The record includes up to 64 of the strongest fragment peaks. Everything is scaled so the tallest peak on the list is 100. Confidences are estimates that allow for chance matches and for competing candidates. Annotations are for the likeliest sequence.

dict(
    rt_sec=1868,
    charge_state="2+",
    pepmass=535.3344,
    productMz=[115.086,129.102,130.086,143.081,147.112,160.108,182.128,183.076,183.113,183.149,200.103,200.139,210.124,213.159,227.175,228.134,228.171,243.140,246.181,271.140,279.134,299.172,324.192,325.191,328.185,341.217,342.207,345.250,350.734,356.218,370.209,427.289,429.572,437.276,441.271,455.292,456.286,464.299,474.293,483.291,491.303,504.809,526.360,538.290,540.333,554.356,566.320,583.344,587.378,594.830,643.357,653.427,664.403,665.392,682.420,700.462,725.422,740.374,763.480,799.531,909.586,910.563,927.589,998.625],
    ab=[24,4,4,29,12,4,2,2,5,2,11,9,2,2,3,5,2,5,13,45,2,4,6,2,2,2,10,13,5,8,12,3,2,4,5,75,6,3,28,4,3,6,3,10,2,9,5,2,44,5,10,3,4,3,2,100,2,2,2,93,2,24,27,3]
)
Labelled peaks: 147.11 = y1 +K, 246.18 = y2 +V, 345.25 = y3 +V, 474.29 = y4 +E, 587.38 = y5 +L, 700.46 = y6 +L, 350.73 = y6²⁺, 799.53 = y7 +V, 927.59 = y8 +Q, 464.30 = y8²⁺, 998.63 = y9 +A, 143.08 = b2 +AA, 271.14 = b3 +Q, 370.21 = b4 +V, 483.29 = b5 +L, 725.42 = b7 +LE, 129.10 = y1-H2O, 130.09 = y1-NH3, 228.17 = y2-H2O, 456.29 = y4-H2O, 909.59 = y8-H2O, 910.56 = y8-NH3, 455.29 = y8-H2O²⁺, 491.30 = y9-NH3²⁺, 115.09 = a2, 200.10 = int(AQ), 200.14 = int(QV-CO), 213.16 = int(VL), 227.18 = int(LL), 228.13 = int(QV), 299.17 = int(AQV), 328.19 = int(EVV), 341.22 = int(QVL), 356.22 = int(LLE), 441.27 = int(LEVV)
Proposed peptide: AAQVLLEVVK (99%)
Molecular formula: C49H88N12O14 | Calculated mass: 1068.6543 Da | Intensity explained: 84% | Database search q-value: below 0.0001

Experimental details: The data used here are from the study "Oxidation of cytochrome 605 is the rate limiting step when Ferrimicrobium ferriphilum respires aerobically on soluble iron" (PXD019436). The biological material was derived from Ferrimicrobium acidiphilum DSM 19497. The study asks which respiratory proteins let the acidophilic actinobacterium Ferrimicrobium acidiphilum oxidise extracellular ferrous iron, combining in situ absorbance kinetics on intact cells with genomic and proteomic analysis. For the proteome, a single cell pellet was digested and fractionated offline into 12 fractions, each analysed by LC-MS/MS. Cleavage enzyme: trypsin. The mass spectrometer used was Orbitrap Fusion, with HCD as the fragmentation method.